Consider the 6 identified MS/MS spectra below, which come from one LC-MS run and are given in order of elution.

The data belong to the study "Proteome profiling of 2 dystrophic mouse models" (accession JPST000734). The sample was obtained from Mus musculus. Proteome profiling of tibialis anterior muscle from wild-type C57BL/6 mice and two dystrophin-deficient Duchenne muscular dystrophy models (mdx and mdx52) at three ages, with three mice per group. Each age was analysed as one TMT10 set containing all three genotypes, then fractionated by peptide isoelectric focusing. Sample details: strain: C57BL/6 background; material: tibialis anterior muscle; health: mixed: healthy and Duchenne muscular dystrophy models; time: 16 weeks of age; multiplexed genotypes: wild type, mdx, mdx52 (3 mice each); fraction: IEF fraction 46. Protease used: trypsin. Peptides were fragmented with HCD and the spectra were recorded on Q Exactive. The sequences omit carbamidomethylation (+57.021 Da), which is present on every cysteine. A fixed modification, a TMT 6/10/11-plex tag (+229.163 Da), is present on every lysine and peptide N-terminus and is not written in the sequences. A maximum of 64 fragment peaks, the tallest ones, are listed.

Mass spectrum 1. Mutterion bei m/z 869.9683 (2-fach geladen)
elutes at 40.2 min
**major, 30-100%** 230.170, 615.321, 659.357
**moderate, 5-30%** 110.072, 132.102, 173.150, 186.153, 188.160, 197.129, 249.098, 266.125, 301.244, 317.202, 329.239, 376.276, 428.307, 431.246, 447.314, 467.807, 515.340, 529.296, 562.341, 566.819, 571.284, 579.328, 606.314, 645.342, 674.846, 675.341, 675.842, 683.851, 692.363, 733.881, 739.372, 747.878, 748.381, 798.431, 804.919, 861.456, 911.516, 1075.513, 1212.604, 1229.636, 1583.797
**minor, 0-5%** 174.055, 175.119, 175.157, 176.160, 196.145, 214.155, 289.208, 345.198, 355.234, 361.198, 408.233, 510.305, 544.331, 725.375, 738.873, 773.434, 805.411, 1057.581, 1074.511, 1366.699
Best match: SNIDRLEGDHQLL (confident)
Peak annotations:
H immonium 110.072
y1 132.102
cleaved tag 230.170
internal HQ 266.125
a1 289.208
b1 317.202
y3-H2O 355.234
b2 431.246
y4 510.305
b7^2+ 529.296
b3 544.331
b9-H2O^2+ 606.314
b9^2+ 615.321
b4 659.357
b10-H2O^2+ 674.846
b10-NH3^2+ 675.341
b10-NH3^2+ isotope 675.842
b10^2+ 683.851
b11-H2O^2+ 738.873
b11-NH3^2+ 739.372
b11^2+ 747.878
b11^2+ isotope 748.381
b5-NH3 798.431
precursor-NH3^2+ 861.456
b6-NH3 911.516
b7 1057.581
b9-NH3 1212.604
b9 1229.636
b10 1366.699

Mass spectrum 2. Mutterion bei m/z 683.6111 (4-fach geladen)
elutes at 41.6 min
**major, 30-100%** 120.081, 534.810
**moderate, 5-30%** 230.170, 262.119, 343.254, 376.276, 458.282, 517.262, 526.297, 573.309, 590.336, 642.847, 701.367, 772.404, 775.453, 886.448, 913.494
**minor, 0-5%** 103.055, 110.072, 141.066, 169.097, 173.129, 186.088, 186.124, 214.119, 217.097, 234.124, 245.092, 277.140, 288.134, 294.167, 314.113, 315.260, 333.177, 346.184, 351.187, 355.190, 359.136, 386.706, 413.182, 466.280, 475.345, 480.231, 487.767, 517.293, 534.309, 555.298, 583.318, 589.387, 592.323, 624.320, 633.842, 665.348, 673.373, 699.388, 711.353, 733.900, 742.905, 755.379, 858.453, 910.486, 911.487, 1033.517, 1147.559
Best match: LDDQANFNVSLTN(deam)HRGENVK via the M+1 peak (probable)
Peak annotations:
H immonium 110.072
F immonium 120.081
internal AN 186.088
internal NV-CO 186.124
internal NV 214.119
cleaved tag 230.170
internal NF-CO 234.124
internal NF 262.119
internal HR 294.167
a1 315.260
b1 343.254
internal HRG 351.187
y1 376.276
b2 458.282
y6^2+ 466.280
y2 475.345
internal HRGE 480.231
y7-NH3^2+ 526.297
y7^2+ 534.810
b3-H2O 555.298
b3 573.309
y8-H2O^2+ 583.318
y3 589.387
y8^2+ 592.323
y9-H2O^2+ 633.842
y9^2+ 642.847
a4 673.373
y10^2+ 699.388
b4 701.367
y11-H2O^2+ 733.900
y11^2+ 742.905
b5-NH3 755.379
b5 772.404
y5 775.453
a6 858.453
b6 886.448
b7 1033.517
b8 1147.559

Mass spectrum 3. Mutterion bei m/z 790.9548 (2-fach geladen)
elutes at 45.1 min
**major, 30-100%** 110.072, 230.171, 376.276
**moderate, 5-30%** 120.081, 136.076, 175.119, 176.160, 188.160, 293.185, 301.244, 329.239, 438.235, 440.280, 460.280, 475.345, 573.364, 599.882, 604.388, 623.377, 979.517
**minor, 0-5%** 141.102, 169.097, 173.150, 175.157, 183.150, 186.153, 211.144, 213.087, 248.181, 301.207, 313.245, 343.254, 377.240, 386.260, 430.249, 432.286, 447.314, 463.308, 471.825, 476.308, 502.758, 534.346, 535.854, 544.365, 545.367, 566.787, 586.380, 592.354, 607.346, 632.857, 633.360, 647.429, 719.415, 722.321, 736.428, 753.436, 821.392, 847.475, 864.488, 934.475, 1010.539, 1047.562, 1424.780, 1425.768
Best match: AEM(diox)EVLLASK (probable)
Peak annotations:
cleaved tag 230.171
b1 301.207
y1 376.276
b2 430.249
y2 463.308
y3 534.346
y4 647.429
b4 722.321
b5 821.392
b6 934.475
b7 1047.562

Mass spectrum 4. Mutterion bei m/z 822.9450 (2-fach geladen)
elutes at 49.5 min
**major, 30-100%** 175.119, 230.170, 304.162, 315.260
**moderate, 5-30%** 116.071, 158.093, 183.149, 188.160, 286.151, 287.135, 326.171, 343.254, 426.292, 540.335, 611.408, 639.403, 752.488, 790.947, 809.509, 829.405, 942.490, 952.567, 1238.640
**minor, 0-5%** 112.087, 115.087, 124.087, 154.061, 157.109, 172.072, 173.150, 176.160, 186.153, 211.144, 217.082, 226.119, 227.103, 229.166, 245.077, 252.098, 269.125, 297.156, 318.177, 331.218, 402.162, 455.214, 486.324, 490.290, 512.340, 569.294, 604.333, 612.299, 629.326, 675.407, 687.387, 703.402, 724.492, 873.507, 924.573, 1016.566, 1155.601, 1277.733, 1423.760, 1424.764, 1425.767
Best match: IM(ox)NVIGE(me)PIDER (probable)
Peak annotations:
R-NH3 immonium 112.087
y1-H2O 157.109
y1-NH3 158.093
y1 175.119
internal PI-CO 183.149
internal PI 211.144
internal DE-CO 217.082
cleaved tag 230.170
internal DE 245.077
y2-H2O 286.151
y2-NH3 287.135
y2 304.162
a1 315.260
internal PID 326.171
b1 343.254
y3-NH3 402.162
b2-CH4SO 426.292
internal PIDE 455.214
b2 490.290
b3-CH4SO 540.335
y10-H2O^2+ 569.294
b3 604.333
y5-NH3 612.299
y5 629.326
b4-CH4SO 639.403
a4 675.407
b4 703.402
b5-CH4SO 752.488
precursor-CH4SO^2+ 790.947
b6-CH4SO 809.509
y7 829.405
b6 873.507
y8 942.490
b7-CH4SO 952.567
b7 1016.566
y10 1155.601
y11-CH4SO 1238.640
b10-CH4SO 1277.733

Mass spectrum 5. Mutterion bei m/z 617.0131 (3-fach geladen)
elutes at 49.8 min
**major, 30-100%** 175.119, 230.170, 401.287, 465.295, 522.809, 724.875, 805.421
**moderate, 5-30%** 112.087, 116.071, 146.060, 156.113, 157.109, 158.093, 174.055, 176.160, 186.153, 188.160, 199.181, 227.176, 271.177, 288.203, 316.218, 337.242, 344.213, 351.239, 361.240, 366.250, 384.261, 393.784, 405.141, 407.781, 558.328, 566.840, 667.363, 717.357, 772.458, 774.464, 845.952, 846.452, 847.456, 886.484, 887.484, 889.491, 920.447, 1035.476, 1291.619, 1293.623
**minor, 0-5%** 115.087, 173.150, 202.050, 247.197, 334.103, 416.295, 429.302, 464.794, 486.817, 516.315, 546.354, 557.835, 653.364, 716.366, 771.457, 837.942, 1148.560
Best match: NKLDDAW(diox)DLLR (probable)
Peak annotations:
R-NH3 immonium 112.087
y1-H2O 157.109
y1-NH3 158.093
y1 175.119
internal LL-CO 199.181
internal LL 227.176
cleaved tag 230.170
y2-NH3 271.177
y2 288.203
a1 316.218
internal W(diox)D 334.103
b1 344.213
b2^2+ 351.239
y3-NH3 384.261
y3 401.287
internal DAW(diox) 405.141
b3^2+ 407.781
b4^2+ 465.295
y4 516.315
b5^2+ 522.809
b6^2+ 558.328
b7^2+ 667.363
y5-H2O 716.366
y5-NH3 717.357
b8^2+ 724.875
y6 805.421
y7 920.447
y8 1035.476
y9 1148.560

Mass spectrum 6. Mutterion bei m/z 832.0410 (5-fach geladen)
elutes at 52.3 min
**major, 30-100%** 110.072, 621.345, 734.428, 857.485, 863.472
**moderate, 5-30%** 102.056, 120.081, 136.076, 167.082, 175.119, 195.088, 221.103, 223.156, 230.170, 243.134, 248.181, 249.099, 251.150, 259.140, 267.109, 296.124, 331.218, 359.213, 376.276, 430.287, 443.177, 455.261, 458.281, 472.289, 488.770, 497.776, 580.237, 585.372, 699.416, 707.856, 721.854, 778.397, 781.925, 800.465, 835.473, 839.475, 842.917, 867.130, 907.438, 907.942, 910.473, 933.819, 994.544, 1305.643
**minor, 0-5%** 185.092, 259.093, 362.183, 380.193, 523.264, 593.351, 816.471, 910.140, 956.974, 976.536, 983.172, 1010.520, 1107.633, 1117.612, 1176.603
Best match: EVYLEPSEEHIEEVSLKEEAFTIHGTNLPVTR via the M+2 peak (confident)
Peak annotations:
E immonium 102.056
H immonium 110.072
F immonium 120.081
Y immonium 136.076
internal PS-H2O 167.082
y1 175.119
internal PS 185.092
internal HG 195.088
internal HI-CO 223.156
cleaved tag 230.170
internal LE 243.134
internal EH-H2O 249.099
internal HI 251.150
internal EE 259.093
y2-NH3 259.140
internal EH 267.109
a1 331.218
b1 359.213
internal EHI-H2O 362.183
internal EHI 380.193
a2 430.287
internal EPSE 443.177
y4-NH3 455.261
b2 458.281
y4 472.289
y9-H2O^2+ 488.770
y9^2+ 497.776
internal PSEEH 580.237
y5 585.372
a3 593.351
b3 621.345
y6 699.416
b10^2+ 721.854
b4 734.428
b11^2+ 778.397
y7 800.465
a5 835.473
y8-H2O 839.475
b12^2+ 842.917
y8 857.485
b5 863.472
b18^3+ 867.130
b13^2+ 907.438
b13^2+ isotope 907.942
b19^3+ 910.140
b19^3+ isotope 910.473
b20^3+ 933.819
b14^2+ 956.974
y9-H2O 976.536
y9 994.544
y10 1107.633
b8 1176.603
b9 1305.643